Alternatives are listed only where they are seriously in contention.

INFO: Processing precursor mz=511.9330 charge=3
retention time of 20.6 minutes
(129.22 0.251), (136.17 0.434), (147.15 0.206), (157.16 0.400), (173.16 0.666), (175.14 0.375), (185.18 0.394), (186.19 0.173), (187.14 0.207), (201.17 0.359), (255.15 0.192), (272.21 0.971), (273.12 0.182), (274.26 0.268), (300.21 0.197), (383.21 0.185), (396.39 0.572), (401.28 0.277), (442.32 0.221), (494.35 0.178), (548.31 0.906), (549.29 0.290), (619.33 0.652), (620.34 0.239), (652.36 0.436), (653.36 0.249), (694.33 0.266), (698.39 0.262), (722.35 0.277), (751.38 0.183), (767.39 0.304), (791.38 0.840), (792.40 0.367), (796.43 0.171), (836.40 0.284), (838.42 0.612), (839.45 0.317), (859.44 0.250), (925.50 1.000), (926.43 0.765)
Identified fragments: [(175.14, "y1 +R"), (272.21, "y2 +P"), (401.28, "y3 +E"), (201.17, "y3++"), (548.31, "y4 +F"), (619.33, "y5 +A"), (722.35, "y6 +C"), (836.40, "y7 +N"), (442.32, "b4"), (698.39, "b7 +AGQ"), (157.16, "y1-H2O"), (255.15, "y2-NH3"), (383.21, "y3-H2O"), (694.33, "y13-H2O++"), (549.29, "y4 M+1"), (620.34, "y5 M+1")]
Likeliest peptide: KITVAGQNCAFEPR 0.99
Theoretical neutral mass: 1532.7769 Da
Protein's organism: Mus musculus
Residues the ladder does not order: K1-V4, A5-Q7

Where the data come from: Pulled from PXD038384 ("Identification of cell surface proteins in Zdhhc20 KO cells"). The sample was prepared from Mus musculus. Sample conditions: material: pancreatic cancer cells; genotype: wild type (parental); extract: cell surface biotinylation enrichment. The digestion used trypsin. Tandem mass spectra were obtained on Orbitrap Fusion Lumos by means of HCD fragmentation. Fragments were measured at unit resolution, so match them within 0.5 m/z.